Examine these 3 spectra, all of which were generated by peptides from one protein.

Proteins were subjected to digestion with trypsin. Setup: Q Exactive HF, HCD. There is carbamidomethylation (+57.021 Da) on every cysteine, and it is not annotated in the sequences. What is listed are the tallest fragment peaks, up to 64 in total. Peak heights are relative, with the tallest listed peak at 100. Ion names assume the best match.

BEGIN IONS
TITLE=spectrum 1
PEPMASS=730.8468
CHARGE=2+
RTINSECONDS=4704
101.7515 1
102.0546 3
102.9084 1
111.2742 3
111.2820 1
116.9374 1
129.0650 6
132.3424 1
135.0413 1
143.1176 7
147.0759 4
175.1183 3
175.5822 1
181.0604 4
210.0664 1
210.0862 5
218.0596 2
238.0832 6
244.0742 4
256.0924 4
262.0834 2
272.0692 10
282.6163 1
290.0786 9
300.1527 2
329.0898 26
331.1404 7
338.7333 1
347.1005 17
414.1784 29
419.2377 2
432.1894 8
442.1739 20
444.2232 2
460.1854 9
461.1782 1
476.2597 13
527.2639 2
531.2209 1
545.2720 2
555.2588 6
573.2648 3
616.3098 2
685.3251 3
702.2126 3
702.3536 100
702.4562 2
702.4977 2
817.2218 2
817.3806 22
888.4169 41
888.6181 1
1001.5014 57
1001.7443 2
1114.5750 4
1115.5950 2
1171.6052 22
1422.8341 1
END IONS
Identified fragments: 175.1183 y1 +R | 419.2377 y3 +PF | 476.2597 y4 +G | 702.3536 y6 +PE | 817.3806 y7 +D | 888.4169 y8 +A | 1001.5014 y9 +L | 1114.5750 y10 +I | 1171.6052 y11 +G | 290.0786 b2 +EC | 347.1005 b3 +G | 460.1854 b4 +I | 573.2648 b5 +L | 685.3251 y6-NH3 | 272.0692 b2-H2O | 329.0898 b3-H2O | 442.1739 b4-H2O | 555.2588 b5-H2O | 102.0546 a1 | 262.0834 a2 | 432.1894 a4 | 545.2720 a5 | 218.0596 int. CG | 300.1527 int. LAD | 331.1404 int. CGI | 444.2232 int. CGIL
Rank 1: ECGILADPEGPFR
Conf.: very high
Other contenders: nothing close

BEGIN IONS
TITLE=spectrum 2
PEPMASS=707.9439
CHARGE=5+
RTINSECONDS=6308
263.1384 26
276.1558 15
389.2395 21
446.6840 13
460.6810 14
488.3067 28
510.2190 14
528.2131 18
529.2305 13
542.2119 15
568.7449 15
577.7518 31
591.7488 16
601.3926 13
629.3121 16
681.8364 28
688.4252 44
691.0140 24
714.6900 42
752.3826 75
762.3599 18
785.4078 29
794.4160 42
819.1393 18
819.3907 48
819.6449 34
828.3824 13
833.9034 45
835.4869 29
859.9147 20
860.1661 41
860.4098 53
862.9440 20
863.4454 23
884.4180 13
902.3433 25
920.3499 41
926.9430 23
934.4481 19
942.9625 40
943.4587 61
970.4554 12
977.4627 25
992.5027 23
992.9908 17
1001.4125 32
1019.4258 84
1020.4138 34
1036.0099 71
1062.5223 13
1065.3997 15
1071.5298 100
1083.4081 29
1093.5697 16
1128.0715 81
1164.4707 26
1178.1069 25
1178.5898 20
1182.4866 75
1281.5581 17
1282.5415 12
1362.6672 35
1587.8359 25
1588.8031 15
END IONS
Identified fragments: 276.1558 y2 +EK | 389.2395 y3 +L | 488.3067 y4 +V | 601.3926 y5 +I | 688.4252 y6 +S | 835.4869 y7 +F | 1093.5697 y9 +EE | 1362.6672 y12 +PGD | 681.8364 y12^2 | 1587.8359 y14 +PK | 794.4160 y14^2 | 862.9440 y15^2 +H | 942.9625 y16^2 +C | 992.5027 y17^2 +V | 1036.0099 y18^2 +S | 691.0140 y18^3 | 1071.5298 y19^2 +A | 714.6900 y19^3 | 1128.0715 y20^2 +L | 752.3826 y20^3 | 785.4078 y21^3 +V | 263.1384 b2 +VY | 1019.4258 b9 | 510.2190 b9^2 | 1182.4866 b10 +Y | 591.7488 b10^2 | 1281.5581 b11 +V | 934.4481 y16-NH3^2 | 1062.5223 y19-H2O^2 | 1001.4125 b9-H2O | 1164.4707 b10-H2O | 863.4454 y15^2 isotope | 943.4587 y16^2 isotope
Rank 1: VYDLHGSCSYVLASVCHPKPGDEEFSIVLEK
Conf.: very high
Other contenders: nothing close

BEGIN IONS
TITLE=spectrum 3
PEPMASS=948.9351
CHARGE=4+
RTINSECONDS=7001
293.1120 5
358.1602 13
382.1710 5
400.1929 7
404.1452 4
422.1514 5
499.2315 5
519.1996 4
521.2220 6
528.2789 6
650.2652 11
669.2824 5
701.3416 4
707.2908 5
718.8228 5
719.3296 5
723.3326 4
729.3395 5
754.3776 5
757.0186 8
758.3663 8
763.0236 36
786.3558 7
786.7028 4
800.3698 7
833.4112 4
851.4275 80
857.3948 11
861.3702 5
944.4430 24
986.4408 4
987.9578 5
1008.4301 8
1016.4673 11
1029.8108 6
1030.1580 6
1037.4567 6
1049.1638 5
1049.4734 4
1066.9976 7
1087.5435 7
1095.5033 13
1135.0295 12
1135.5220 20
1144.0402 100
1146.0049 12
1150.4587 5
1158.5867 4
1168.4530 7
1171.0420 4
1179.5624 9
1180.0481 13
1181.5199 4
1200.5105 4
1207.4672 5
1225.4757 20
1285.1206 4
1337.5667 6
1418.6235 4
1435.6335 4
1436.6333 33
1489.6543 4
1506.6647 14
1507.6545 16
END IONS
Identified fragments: 528.2789 y4 | 754.3776 y6 +PE | 851.4275 y7 +P | 1087.5435 y9 +HV | 1158.5867 y10 +A | 944.4430 y16^2 | 987.9578 y17^2 +S | 1016.4673 y18^2 +G | 1066.9976 y19^2 +T | 1095.5033 y20^2 +G | 1144.0402 y21^2 +P | 763.0236 y21^3 | 1179.5624 y22^2 +A | 786.7028 y22^3 | 358.1602 b3 +VEE | 521.2220 b4 +Y | 650.2652 b5 +E | 707.2908 b6 +G | 861.3702 b8 +PG | 1008.4301 b9 +F | 1168.4530 b10 +C | 1225.4757 b11 +G | 1435.6335 b13 +PL | 1506.6647 b14 +A | 833.4112 y7-H2O | 719.3296 y12-H2O^2 | 1135.0295 y21-H2O^2 | 1135.5220 y21-NH3^2 | 1171.0420 y22-NH3^2 | 1150.4587 b10-H2O | 1207.4672 b11-H2O | 293.1120 int. EY | 404.1452 int. EEY-H2O | 422.1514 int. EEY | 519.1996 int. PGFCG
Rank 1: VEEYEGPGFCGPLAPGTGSPFTSCHAHVPPESFFK
Conf.: very high
Other contenders: nothing close

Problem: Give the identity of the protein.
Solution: Mucin-2 (Fcgbp, E9Q9C6, Mus musculus).